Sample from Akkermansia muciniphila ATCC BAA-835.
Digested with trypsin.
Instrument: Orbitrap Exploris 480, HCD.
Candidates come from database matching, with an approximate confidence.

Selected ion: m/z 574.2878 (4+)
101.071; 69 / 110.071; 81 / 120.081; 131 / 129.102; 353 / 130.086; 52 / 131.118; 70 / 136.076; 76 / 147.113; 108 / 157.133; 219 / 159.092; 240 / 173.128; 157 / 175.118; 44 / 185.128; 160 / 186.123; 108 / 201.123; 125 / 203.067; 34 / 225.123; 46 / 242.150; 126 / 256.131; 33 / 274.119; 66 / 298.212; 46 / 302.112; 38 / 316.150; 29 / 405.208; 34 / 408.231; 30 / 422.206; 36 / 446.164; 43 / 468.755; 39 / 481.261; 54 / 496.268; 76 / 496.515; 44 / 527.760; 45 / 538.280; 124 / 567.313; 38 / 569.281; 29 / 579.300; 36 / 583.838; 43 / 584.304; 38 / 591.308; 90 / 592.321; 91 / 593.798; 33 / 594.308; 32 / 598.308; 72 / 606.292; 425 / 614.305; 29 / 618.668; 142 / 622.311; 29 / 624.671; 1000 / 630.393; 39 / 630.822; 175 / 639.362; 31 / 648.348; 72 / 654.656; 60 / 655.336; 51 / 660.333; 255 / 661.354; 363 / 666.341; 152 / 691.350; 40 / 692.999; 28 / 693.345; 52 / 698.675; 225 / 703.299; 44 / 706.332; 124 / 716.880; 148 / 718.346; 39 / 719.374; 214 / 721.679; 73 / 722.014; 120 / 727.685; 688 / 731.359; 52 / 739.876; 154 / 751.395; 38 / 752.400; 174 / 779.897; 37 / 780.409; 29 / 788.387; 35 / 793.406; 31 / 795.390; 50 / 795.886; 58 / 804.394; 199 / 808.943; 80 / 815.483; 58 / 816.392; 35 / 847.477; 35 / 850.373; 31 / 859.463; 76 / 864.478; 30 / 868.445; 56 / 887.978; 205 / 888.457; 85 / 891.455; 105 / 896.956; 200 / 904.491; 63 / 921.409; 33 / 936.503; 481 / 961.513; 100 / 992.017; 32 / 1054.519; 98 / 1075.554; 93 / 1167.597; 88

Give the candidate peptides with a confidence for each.
#1 ISDWGKEFAGQNGGKLPSSGMK (0.99)

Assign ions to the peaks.
  101.071 imm. Q
  120.081 imm. F
  129.102 y1-H2O
  130.086 y1-NH3
  147.113 y1
  159.092 imm. W
  173.128 a2
  186.123 int. GK
  201.123 b2
  203.067 int. SD
  274.119 int. DW-CO
  302.112 int. DW
  316.150 b3
  422.206 y4
  446.164 int. SDWG
  481.261 y10^2+
  538.280 y11^2+
  579.300 y17^3+
  593.798 y12-NH3^2+
  598.308 y18^3+
  606.292 y6
  622.311 y13-NH3^2+
  630.822 y13^2+
  660.333 y19^3+
  666.341 y14^2+
  698.675 y20^3+
  719.374 y7
  727.685 y21^3+
  731.359 y15-NH3^2+
  739.876 y15^2+
  788.387 b15^2+
  795.390 y16-H2O^2+
  795.886 y16-NH3^2+
  804.394 y16^2+
  816.392 b7
  847.477 y8
  868.445 y17^2+
  896.956 y18^2+
  904.491 y9
  961.513 y10
  1075.554 y11
Likely also present: ALIQPGTLAHKLYGKDSVTER, charge 4, m/z 575.07; its peaks: y1 175.118, b2 185.128, b3 298.212, y3 405.208, y5 591.308, y6 706.332, y8 891.455, y9 1054.519, y10 1167.597